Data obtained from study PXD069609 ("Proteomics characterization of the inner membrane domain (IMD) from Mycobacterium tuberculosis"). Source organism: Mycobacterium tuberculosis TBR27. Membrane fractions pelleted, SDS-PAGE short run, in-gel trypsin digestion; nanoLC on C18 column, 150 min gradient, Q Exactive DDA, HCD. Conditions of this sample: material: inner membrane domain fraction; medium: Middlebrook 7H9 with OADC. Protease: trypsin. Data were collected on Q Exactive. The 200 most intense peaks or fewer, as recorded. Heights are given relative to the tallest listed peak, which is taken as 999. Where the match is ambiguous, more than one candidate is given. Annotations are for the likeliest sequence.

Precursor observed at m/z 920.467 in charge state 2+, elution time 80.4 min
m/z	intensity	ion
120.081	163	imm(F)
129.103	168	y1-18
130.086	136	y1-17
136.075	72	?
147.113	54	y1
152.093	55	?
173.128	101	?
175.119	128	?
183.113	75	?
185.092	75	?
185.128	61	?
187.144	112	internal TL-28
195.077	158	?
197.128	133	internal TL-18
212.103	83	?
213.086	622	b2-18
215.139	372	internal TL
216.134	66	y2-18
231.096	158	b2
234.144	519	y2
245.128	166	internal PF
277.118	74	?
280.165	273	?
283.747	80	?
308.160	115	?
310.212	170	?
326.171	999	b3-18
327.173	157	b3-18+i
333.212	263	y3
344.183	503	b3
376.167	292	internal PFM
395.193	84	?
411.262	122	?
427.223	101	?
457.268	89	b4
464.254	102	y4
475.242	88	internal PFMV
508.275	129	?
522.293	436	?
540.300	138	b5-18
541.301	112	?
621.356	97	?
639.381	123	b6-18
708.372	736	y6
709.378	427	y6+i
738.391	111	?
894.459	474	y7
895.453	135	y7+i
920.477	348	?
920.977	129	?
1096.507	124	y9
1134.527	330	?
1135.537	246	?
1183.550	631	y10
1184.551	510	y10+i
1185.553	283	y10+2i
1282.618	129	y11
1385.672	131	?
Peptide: ETLLTVSSDWPFMVSK (very high)
Calculated monoisotopic mass: 1838.9124 Da | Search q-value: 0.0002 | Protein: Probable 1,4-alpha-glucan branching enzyme Rv3031 (Rv3031, P9WQ27) | Location: 454-469 | Organism: Mycobacterium tuberculosis | Neutral mass: 1838.919 Da | Order not fixed by the main ion series: E1-T2, S8-D9, P11-F12